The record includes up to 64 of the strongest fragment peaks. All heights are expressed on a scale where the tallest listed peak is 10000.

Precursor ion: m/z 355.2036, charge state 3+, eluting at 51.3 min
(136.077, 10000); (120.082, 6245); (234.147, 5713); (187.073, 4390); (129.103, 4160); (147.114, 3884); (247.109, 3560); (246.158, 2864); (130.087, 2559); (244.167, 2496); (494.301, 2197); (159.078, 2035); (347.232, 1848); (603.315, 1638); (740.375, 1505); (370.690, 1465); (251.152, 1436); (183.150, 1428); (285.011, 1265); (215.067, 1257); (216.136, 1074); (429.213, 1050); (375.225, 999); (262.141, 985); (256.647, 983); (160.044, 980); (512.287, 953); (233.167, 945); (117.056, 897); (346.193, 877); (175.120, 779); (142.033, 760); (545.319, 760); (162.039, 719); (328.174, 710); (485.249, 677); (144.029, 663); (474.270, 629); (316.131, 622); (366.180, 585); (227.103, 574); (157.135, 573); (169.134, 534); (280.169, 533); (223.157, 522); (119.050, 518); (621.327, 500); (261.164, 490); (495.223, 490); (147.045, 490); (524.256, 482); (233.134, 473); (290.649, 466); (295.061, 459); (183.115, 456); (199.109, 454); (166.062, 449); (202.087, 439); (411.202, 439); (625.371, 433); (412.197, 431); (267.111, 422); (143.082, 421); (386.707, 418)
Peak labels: 175.12 y1, 183.15 a2, 246.16 y2, 370.69 y6++, 474.27 y4, 603.32 y5, 740.38 y6
First choice: IPIHELDAR
Probability correct: 0.90
PTMs: none
Chemical formula: C47H78N14O14
Precursor error: +6.4 ppm
Bond coverage: 5 of 8
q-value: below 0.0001
From protein: Mitochondrial-processing peptidase subunit beta (A0A8R2GE06)
Position in protein: 410-418
Precursor neutral mass: 1062.589 Da
Order not shown by the fragments: I1-I3, L6-D7

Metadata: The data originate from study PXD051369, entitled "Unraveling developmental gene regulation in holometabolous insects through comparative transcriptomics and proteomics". Species of origin: Bombyx mori. Conditions of this sample: material: whole animal; time: egg, freshly laid (white); stage: egg. The digestion used trypsin. Acquisition: HCD on Orbitrap Exploris 480.